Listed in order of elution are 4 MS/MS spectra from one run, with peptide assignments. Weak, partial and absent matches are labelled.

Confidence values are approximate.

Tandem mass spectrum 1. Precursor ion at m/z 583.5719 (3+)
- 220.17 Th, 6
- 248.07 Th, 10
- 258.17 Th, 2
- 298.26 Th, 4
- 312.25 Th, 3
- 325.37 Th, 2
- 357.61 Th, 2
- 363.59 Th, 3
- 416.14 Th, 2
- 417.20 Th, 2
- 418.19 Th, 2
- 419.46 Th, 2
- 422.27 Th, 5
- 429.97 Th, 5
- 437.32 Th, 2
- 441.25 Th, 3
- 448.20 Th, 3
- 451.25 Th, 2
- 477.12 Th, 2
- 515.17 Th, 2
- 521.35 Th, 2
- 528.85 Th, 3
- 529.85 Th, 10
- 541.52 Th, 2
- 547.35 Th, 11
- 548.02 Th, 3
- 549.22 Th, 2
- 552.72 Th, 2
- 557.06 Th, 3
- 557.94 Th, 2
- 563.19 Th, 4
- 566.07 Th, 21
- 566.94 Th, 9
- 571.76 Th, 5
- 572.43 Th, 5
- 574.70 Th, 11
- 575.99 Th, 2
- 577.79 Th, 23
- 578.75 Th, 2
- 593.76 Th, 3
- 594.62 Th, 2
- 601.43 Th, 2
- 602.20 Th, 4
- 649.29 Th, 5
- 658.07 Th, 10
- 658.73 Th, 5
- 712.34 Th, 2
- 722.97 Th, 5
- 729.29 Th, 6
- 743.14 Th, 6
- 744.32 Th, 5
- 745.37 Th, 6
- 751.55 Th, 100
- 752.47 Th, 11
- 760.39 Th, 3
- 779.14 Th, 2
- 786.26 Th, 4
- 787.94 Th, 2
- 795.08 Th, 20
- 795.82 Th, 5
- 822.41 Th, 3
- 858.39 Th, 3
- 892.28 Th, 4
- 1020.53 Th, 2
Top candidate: C(cam)SGEEQSLEQC(cam)Q(deam)HR
Match confidence: very likely
Formula: C66H105N23O29S2; Explained intensity: 59%; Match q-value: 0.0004
Fragment annotation:
- 220.17 Th, 6 a2+
- 248.07 Th, 10 b2+
- 258.17 Th, 2 ?
- 298.26 Th, 4 ?
- 312.25 Th, 3 y2+
- 325.37 Th, 2 ?
- 357.61 Th, 2 ?
- 363.59 Th, 3 ?
- 416.14 Th, 2 ?
- 417.20 Th, 2 ?
- 418.19 Th, 2 ?
- 419.46 Th, 2 ?
- 422.27 Th, 5 ?
- 429.97 Th, 5 ?
- 437.32 Th, 2 ?
- 441.25 Th, 3 y3+
- 448.20 Th, 3 ?
- 451.25 Th, 2 ?
- 477.12 Th, 2 ?
- 515.17 Th, 2 ?
- 521.35 Th, 2 ?
- 528.85 Th, 3 ?
- 529.85 Th, 10 y8++
- 541.52 Th, 2 ?
- 547.35 Th, 11 ?
- 548.02 Th, 3 ?
- 549.22 Th, 2 ?
- 552.72 Th, 2 ?
- 557.06 Th, 3 ?
- 557.94 Th, 2 ?
- 563.19 Th, 4 b5+
- 566.07 Th, 21 b10-H2O++
- 566.94 Th, 9 ?
- 571.76 Th, 5 ?
- 572.43 Th, 5 ?
- 574.70 Th, 11 b10++
- 575.99 Th, 2 ?
- 577.79 Th, 23 prec-H2O+++
- 578.75 Th, 2 ?
- 593.76 Th, 3 y9++
- 594.62 Th, 2 ?
- 601.43 Th, 2 ?
- 602.20 Th, 4 ?
- 649.29 Th, 5 ?
- 658.07 Th, 10 y10++
- 658.73 Th, 5 ?
- 712.34 Th, 2 ?
- 722.97 Th, 5 y11++
- 729.29 Th, 6 y5+
- 743.14 Th, 6 ?
- 744.32 Th, 5 ?
- 745.37 Th, 6 ?
- 751.55 Th, 100 y12++
- 752.47 Th, 11 ?
- 760.39 Th, 3 ?
- 779.14 Th, 2 ?
- 786.26 Th, 4 ?
- 787.94 Th, 2 b13++
- 795.08 Th, 20 y13++
- 795.82 Th, 5 ?
- 822.41 Th, 3 ?
- 858.39 Th, 3 y6+
- 892.28 Th, 4 ?
- 1020.53 Th, 2 b9+

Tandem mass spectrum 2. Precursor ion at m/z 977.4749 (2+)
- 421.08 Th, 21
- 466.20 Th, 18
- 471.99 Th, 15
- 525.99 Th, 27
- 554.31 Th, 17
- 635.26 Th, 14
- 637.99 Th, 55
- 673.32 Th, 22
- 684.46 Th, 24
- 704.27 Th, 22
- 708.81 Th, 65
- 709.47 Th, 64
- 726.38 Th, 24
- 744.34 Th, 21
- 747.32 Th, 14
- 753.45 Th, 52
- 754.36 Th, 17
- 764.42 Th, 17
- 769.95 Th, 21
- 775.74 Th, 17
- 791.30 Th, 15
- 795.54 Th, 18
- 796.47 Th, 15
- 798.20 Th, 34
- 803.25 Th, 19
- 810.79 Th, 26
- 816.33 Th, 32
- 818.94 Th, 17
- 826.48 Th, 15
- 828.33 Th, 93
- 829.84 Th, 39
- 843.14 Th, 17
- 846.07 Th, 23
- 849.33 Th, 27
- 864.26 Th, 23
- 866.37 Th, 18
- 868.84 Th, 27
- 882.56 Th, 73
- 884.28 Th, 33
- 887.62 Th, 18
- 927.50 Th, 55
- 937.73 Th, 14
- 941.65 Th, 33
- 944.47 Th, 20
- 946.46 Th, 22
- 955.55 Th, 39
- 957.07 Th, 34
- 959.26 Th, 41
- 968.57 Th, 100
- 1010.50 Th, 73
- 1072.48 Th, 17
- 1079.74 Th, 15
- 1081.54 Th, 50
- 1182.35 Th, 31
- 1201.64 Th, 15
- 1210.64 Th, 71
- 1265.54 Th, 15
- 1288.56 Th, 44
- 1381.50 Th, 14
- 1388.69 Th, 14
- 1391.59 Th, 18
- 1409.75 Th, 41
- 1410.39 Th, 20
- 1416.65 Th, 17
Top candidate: TTDQVQAEAKESGPTTYK
Match confidence: near certain
Formula: C82H132N22O33; Explained intensity: 34%; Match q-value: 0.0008
Fragment annotation:
- 421.08 Th, 21 ?
- 466.20 Th, 18 ?
- 471.99 Th, 15 ?
- 525.99 Th, 27 ?
- 554.31 Th, 17 ?
- 635.26 Th, 14 ?
- 637.99 Th, 55 ?
- 673.32 Th, 22 b6+
- 684.46 Th, 24 ?
- 704.27 Th, 22 ?
- 708.81 Th, 65 ?
- 709.47 Th, 64 ?
- 726.38 Th, 24 b7-H2O+
- 744.34 Th, 21 b7+
- 747.32 Th, 14 ?
- 753.45 Th, 52 y7+
- 754.36 Th, 17 y7+ 13C
- 764.42 Th, 17 ?
- 769.95 Th, 21 ?
- 775.74 Th, 17 ?
- 791.30 Th, 15 ?
- 795.54 Th, 18 ?
- 796.47 Th, 15 ?
- 798.20 Th, 34 ?
- 803.25 Th, 19 ?
- 810.79 Th, 26 ?
- 816.33 Th, 32 ?
- 818.94 Th, 17 y15++
- 826.48 Th, 15 ?
- 828.33 Th, 93 ?
- 829.84 Th, 39 ?
- 843.14 Th, 17 ?
- 846.07 Th, 23 ?
- 849.33 Th, 27 ?
- 864.26 Th, 23 ?
- 866.37 Th, 18 ?
- 868.84 Th, 27 ?
- 882.56 Th, 73 y8+
- 884.28 Th, 33 ?
- 887.62 Th, 18 ?
- 927.50 Th, 55 ?
- 937.73 Th, 14 ?
- 941.65 Th, 33 ?
- 944.47 Th, 20 b9+
- 946.46 Th, 22 ?
- 955.55 Th, 39 ?
- 957.07 Th, 34 ?
- 959.26 Th, 41 ?
- 968.57 Th, 100 prec-H2O++
- 1010.50 Th, 73 y9+
- 1072.48 Th, 17 b10+
- 1079.74 Th, 15 ?
- 1081.54 Th, 50 y10+
- 1182.35 Th, 31 ?
- 1201.64 Th, 15 b11+
- 1210.64 Th, 71 y11+
- 1265.54 Th, 15 ?
- 1288.56 Th, 44 b12+
- 1381.50 Th, 14 ?
- 1388.69 Th, 14 ?
- 1391.59 Th, 18 ?
- 1409.75 Th, 41 y13+
- 1410.39 Th, 20 ?
- 1416.65 Th, 17 ?

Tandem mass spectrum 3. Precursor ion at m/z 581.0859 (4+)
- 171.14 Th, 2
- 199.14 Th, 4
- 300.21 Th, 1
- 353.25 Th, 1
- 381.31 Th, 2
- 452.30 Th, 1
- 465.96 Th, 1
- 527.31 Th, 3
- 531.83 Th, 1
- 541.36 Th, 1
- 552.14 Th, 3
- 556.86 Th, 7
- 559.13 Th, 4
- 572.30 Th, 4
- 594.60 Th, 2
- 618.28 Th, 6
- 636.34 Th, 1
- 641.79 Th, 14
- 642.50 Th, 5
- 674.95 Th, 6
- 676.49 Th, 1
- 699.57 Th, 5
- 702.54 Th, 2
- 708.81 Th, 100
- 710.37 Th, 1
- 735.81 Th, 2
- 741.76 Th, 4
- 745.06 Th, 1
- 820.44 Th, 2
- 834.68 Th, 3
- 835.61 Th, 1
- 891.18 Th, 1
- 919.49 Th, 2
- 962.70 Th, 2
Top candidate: VVTVAALGTN(deam)ISIHKDEIGKVR
Match confidence: toss-up
Fragment annotation:
- 171.14 Th, 2 a2+
- 199.14 Th, 4 b2+
- 300.21 Th, 1 ?
- 353.25 Th, 1 ?
- 381.31 Th, 2 ?
- 452.30 Th, 1 ?
- 465.96 Th, 1 ?
- 527.31 Th, 3 ?
- 531.83 Th, 1 ?
- 541.36 Th, 1 ?
- 552.14 Th, 3 ?
- 556.86 Th, 7 y15+++
- 559.13 Th, 4 ?
- 572.30 Th, 4 y5+
- 594.60 Th, 2 y16+++
- 618.28 Th, 6 y17+++
- 636.34 Th, 1 ?
- 641.79 Th, 14 y11++ or y18+++
- 642.50 Th, 5 ?
- 674.95 Th, 6 y19+++
- 676.49 Th, 1 ?
- 699.57 Th, 5 ?
- 702.54 Th, 2 ?
- 708.81 Th, 100 y20+++
- 710.37 Th, 1 ?
- 735.81 Th, 2 ?
- 741.76 Th, 4 y21+++
- 745.06 Th, 1 ?
- 820.44 Th, 2 ?
- 834.68 Th, 3 y15++
- 835.61 Th, 1 ?
- 891.18 Th, 1 ?
- 919.49 Th, 2 ?
- 962.70 Th, 2 ?

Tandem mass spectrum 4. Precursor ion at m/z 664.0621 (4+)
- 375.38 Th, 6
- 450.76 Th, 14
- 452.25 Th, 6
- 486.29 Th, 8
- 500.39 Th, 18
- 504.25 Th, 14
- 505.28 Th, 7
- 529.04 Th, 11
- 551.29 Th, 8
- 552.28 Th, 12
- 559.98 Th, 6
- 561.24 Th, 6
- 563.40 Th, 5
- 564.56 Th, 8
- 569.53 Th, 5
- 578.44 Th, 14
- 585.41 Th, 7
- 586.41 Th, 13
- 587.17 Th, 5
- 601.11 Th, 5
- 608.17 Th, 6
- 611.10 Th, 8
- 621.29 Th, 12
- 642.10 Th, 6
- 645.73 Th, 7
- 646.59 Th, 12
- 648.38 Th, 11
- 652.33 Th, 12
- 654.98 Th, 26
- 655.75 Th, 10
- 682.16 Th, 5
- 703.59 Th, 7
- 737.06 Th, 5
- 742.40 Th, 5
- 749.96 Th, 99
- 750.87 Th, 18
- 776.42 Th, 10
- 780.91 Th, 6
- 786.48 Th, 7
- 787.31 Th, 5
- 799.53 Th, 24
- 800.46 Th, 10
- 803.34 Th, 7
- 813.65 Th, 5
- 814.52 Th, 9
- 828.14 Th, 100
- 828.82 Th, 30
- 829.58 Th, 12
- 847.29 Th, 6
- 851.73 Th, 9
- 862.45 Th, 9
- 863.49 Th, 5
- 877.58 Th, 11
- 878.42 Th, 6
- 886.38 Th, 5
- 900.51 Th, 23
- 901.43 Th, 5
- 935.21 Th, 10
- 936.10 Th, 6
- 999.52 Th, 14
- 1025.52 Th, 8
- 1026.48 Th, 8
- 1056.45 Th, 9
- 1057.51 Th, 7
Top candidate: no peptide assigned

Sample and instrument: The analysed material came from Homo sapiens. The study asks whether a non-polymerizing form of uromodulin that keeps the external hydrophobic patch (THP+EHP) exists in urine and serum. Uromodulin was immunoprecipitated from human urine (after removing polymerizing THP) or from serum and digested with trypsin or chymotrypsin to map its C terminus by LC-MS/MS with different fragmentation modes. Conditions of this sample: method: Orbitrap Fusion Lumos, trypsin digest, CID. The proteins had been digested by trypsin. Dissociation method: CID. The fragment scans are low resolution (about ±0.5 m/z).